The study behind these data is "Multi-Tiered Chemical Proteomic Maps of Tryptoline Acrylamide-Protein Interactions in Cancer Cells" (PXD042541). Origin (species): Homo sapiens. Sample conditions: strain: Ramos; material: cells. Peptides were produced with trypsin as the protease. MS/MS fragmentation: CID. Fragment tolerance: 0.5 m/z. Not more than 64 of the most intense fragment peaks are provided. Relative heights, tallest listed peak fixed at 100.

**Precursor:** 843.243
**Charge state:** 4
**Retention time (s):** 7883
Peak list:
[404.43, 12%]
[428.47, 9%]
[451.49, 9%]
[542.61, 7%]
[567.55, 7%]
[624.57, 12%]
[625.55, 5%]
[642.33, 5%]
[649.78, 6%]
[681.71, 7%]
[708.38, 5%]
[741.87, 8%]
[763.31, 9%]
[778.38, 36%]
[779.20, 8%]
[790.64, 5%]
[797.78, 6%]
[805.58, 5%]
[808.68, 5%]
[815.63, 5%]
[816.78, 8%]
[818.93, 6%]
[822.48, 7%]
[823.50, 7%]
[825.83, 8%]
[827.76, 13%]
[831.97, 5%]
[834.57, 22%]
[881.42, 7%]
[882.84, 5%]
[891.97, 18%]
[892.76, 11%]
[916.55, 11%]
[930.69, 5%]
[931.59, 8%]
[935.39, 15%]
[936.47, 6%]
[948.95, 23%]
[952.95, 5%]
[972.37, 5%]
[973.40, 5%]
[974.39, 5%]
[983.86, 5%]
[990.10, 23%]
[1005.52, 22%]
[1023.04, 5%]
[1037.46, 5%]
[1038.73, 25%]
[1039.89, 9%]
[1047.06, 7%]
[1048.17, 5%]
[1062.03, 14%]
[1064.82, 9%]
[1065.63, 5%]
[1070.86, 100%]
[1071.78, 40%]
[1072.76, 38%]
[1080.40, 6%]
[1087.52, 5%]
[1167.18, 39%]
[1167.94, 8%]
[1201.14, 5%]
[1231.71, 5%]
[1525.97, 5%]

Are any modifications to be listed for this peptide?
Yes, a TMTpro tag on the N-terminus, a TMTpro tag on K17 and a TMTpro tag on K20.

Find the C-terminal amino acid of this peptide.
It is arginine (R).

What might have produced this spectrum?
* (+304.21)-VYGPSTEPLLLLEEIEK(+304.21)ENK(+304.21)R (very high, 99%)

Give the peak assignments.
{"404.43": "b1+", "567.55": "b2+", "624.57": "b3+", "625.55": "b3+ M+1", "681.71": "b10++", "763.31": "y7++", "778.38": "y14+++", "790.64": "b5-H2O+", "808.68": "b5+", "827.76": "y8++", "916.55": "y18+++", "935.39": "y19+++", "948.95": "y10++", "1005.52": "y11++", "1038.73": "b7+", "1039.89": "b7+ M+1", "1062.03": "y12++", "1167.18": "y14++"}

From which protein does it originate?
NEDD4-binding protein 1 (N4BP1, O75113), residues 370 to 390.

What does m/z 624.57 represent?
The peak at m/z 624.57 comes from b3+, that is, the first 3 residues (VYG), charge 1+.

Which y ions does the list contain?
y7, y8, y10, y11, y12, y14, y18 and y19.